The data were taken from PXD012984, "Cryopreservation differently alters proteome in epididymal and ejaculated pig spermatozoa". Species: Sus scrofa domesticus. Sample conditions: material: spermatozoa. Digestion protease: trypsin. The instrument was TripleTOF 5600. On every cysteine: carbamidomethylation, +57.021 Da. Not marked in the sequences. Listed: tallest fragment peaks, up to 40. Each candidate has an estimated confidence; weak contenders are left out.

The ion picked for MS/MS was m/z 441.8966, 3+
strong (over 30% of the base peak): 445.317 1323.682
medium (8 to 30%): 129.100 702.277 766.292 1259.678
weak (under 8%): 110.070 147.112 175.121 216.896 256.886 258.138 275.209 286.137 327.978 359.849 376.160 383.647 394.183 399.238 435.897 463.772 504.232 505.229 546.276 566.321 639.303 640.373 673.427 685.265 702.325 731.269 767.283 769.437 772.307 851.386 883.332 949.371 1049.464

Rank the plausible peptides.
M(ox)RAEM(ox)DLGLKK [99%]

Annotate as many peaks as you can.
parent 1323.682; y4 445.317; b6 766.292; b4 504.232; parent-H2O+++ 435.897; y6 673.427; b6++ 383.647; y1 147.112; b2-H2O 286.137; b9 1049.464; y2 275.209

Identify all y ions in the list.
y1, y2, y4 and y6.